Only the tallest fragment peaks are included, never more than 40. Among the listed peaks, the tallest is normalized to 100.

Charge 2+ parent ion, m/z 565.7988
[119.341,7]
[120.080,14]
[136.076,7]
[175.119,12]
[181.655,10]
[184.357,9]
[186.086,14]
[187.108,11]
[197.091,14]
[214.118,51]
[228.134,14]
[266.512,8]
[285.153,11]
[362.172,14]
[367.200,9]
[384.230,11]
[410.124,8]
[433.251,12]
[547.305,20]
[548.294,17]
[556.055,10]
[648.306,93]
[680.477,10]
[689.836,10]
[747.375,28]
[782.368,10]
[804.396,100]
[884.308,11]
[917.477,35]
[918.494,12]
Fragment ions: y1 (175.119), y7 (648.306), y8 (747.375), y9 (804.396), y10 (917.477), b2 (214.118), b2-NH3 (197.091), b4-NH3 (367.200), internal NL (228.134)
Ranking: {"VNLGVGNSGSAR": 0.90}
Precursor mass error: -0.8 ppm
Matched intensity: 60%
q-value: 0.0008
Observed mass: 1129.583 Da
Residues the ladder does not order: V1-N2, G6-A11

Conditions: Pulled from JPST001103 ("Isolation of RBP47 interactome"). Origin (species): Arabidopsis thaliana. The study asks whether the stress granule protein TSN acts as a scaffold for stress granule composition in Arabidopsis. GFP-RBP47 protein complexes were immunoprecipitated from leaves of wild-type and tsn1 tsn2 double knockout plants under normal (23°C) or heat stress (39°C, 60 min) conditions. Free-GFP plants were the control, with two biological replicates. Proteolysis: trypsin. Instrument: LTQ Orbitrap.